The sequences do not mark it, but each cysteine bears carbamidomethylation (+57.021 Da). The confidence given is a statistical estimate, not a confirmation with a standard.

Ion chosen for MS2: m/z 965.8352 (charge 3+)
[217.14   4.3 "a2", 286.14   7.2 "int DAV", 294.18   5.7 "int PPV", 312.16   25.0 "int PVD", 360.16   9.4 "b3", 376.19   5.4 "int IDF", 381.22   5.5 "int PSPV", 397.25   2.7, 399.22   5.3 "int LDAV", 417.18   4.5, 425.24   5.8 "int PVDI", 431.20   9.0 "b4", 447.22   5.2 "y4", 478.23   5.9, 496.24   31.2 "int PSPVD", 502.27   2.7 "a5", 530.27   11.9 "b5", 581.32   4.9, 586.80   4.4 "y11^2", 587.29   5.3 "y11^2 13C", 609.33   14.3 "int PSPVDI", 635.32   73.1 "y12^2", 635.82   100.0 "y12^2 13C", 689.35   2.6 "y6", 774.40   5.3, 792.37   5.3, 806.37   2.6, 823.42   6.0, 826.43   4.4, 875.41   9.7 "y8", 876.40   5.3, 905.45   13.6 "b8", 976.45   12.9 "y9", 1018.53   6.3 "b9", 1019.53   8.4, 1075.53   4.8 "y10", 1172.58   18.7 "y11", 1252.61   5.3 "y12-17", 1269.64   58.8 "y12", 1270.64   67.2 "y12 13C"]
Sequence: MLDAVIDFLPSPVDIPPVTGELENGEK
Assignment confidence: 90%
Monoisotopic mass: 2894.4623 Da | Mass error: +7.4 ppm | Matched intensity: 91% | Backbone bonds with an ion: 12 of 26 | From protein: Elongation factor G (fusA, A0A0J5VT33) | Protein positions: 278-304 | Measured neutral mass: 2894.484 Da | Residues the ladder does not order: M1-D3, I6-F8, P10-I15, G20-E21, L22-E23, N24-K27

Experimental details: Species of origin: Burkholderia sp. H5.7(2011). The sample: strain: SRS-46; genome: SAMN08567954; material: cells; treatment: untreated (no uranium); dose: 0 µM uranium; time: 1 day; medium: 4 M medium with 0.04% yeast extract. The peptides come from proteins digested with trypsin. Instrument for these spectra: Q Exactive.